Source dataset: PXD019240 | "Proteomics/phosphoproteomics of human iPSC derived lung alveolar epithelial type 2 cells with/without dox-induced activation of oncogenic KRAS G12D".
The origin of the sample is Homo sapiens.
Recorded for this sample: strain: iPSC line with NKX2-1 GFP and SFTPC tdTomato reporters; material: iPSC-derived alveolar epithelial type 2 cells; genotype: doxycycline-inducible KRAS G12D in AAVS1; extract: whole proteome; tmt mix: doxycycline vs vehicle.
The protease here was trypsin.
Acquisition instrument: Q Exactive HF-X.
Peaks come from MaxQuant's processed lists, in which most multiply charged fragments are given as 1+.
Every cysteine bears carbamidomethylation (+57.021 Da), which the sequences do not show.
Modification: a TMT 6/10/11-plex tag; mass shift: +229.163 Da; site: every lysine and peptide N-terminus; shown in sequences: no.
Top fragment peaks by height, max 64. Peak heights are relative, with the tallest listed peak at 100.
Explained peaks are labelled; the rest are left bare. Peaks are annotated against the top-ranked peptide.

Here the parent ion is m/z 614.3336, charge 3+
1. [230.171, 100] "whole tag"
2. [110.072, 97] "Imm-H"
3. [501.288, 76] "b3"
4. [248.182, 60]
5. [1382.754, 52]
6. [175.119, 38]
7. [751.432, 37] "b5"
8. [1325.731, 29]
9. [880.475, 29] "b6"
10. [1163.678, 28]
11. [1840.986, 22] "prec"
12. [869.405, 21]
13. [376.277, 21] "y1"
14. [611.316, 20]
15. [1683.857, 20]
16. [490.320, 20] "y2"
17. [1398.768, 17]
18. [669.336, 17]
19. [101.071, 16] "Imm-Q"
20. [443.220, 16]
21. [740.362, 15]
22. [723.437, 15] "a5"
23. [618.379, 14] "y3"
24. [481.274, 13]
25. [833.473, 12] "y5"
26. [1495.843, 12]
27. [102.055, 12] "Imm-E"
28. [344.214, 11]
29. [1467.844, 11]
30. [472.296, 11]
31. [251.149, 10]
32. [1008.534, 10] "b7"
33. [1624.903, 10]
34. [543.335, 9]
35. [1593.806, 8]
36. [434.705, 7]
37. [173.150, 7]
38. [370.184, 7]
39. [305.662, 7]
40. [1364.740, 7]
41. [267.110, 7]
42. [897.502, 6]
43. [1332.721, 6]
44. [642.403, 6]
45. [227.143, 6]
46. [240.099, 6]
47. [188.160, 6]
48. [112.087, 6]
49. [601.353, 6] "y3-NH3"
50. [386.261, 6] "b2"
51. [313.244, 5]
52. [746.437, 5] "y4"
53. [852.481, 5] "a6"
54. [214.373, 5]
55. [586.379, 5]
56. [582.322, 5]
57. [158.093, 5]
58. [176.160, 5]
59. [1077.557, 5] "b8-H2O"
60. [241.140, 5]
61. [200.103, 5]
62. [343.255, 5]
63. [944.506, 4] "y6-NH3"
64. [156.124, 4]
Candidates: {"GVDLHEQSQQNK": 0.99}
Elemental formula: C72[13C]8H131N21[15N]2O26
Theoretical neutral mass: 1839.9845 Da
Error: -3.0 ppm
Bonds covered: 9 of 11
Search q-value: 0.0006
Source protein: Ras-related protein Rab-5B (RAB5B, P61020)
Species: Homo sapiens
Order taken from the database: G1-V2, L4-H5